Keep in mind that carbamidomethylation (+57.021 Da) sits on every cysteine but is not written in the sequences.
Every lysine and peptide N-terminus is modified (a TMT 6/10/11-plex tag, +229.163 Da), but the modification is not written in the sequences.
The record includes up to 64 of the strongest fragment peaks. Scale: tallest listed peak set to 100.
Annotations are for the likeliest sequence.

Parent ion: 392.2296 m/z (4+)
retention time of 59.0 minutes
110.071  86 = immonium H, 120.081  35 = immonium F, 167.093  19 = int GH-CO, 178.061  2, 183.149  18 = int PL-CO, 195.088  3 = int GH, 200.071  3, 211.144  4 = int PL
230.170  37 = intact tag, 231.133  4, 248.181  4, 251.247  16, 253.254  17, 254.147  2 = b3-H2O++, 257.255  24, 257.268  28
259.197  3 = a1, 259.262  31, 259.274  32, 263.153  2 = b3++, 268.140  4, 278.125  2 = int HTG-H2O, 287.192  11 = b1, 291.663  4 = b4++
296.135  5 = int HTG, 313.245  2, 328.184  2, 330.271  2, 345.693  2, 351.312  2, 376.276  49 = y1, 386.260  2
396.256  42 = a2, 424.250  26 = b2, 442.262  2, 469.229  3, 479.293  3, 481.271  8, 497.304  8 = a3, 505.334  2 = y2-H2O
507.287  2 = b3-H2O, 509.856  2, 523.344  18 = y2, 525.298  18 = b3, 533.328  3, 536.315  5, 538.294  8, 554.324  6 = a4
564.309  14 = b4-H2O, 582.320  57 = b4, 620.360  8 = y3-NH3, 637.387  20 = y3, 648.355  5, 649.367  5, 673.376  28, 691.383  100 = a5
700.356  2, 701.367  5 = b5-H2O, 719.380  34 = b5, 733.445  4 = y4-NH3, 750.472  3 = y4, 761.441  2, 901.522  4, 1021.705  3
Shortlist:
- GHTGHPLNFK	secure
Formula: C66[13C]8H114N18[15N]2O17; Calculated monoisotopic mass: 1564.8880 Da; Mass error: +0.8 ppm; Matched intensity: 71%; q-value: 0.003; Measured neutral mass: 1564.889 Da; Order taken from the database: none

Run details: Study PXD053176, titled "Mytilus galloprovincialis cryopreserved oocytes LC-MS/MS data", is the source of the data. Taxon: Mytilus galloprovincialis. Experimental condition: material: oocytes; multiplexed conditions: seawater control, DMSO 1.5 M, ethylene glycol 1.5 M, each cryoprotectant with flash freezing or monitored slow freezing; fraction: 7. Peptides were generated by digestion with trypsin. Recorded on LTQ Orbitrap Elite.